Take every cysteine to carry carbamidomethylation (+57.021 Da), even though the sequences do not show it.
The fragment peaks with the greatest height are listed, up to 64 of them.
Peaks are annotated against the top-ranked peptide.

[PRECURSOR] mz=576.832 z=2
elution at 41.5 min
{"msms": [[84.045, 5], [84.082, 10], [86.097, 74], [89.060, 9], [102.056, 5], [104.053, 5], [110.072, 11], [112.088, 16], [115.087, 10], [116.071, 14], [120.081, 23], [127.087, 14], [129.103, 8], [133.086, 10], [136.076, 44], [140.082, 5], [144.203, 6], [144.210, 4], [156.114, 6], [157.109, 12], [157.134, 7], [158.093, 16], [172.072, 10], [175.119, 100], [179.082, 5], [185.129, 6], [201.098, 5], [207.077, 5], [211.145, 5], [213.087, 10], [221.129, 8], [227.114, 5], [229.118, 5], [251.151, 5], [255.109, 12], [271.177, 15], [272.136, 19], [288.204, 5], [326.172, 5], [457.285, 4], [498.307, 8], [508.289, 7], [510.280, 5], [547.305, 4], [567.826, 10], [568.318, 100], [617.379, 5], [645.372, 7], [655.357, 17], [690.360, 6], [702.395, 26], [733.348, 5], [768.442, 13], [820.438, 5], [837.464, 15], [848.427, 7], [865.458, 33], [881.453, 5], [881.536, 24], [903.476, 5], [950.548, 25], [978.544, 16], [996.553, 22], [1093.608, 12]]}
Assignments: immonium L/I = 86.10 | immonium R-NH3 = 112.09 | immonium F = 120.08 | immonium Y = 136.08 | y1-H2O = 157.11 | y1-NH3 = 158.09 | y1 = 175.12 | DL internal = 229.12 | b2-NH3 = 255.11 | y2-NH3 = 271.18 | b2 = 272.14 | y2 = 288.20 | b4 = 498.31 | y4 = 508.29 | precursor-H2O²⁺ = 567.83 | precursor-NH3²⁺ = 568.32 | a5 = 617.38 | b5 = 645.37 | y5 = 655.36 | b6 = 702.40 | y6 = 768.44 | a7 = 837.46 | b7-NH3 = 848.43 | b7 = 865.46 | a8 = 950.55 | b8 = 978.54 | y8 = 996.55
Leading candidate: RDLLFGYLR, probability 0.99
Share of listed intensity explained: 71%
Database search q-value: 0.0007
Protein match: CBS domain-containing protein (NITINOP_0566, A0A0S4KT14)
Residues: 130-138
Residues whose order the peaks leave open: none

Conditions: Sample from Candidatus Nitrospira inopinata. The digestion used trypsin. Mass spectrometer Q Exactive HF, fragmentation HCD.